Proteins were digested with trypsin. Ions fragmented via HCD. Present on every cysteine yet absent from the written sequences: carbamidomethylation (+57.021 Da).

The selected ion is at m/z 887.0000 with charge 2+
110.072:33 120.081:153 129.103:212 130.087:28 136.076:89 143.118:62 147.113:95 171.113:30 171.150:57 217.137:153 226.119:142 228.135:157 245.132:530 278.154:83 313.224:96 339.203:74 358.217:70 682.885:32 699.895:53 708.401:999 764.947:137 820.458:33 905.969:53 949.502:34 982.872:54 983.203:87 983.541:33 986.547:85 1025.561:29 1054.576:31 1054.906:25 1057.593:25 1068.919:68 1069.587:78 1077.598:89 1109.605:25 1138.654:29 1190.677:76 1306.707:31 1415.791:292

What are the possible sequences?
#1 MLIPQLKESLQTLMK: 90%

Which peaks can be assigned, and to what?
[(147.113, "y1"), (278.154, "y2"), (820.458, "y7"), (949.502, "y8"), (1077.598, "y9"), (1190.677, "y10"), (1415.791, "y12"), (708.401, "y12++"), (764.947, "y13++"), (245.132, "b2"), (358.217, "b3"), (129.103, "y1-H2O"), (130.087, "y1-NH3"), (682.885, "b12-H2O++"), (217.137, "a2"), (226.119, "PQ internal"), (339.203, "IPQ internal")]

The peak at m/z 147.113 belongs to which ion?
mz=147.113; ion=y1; description=the last residue (K), charge 1+

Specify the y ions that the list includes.
y1, y2, y7, y8, y9, y10, y12 and y13.

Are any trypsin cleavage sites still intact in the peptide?
1 in total, after K7.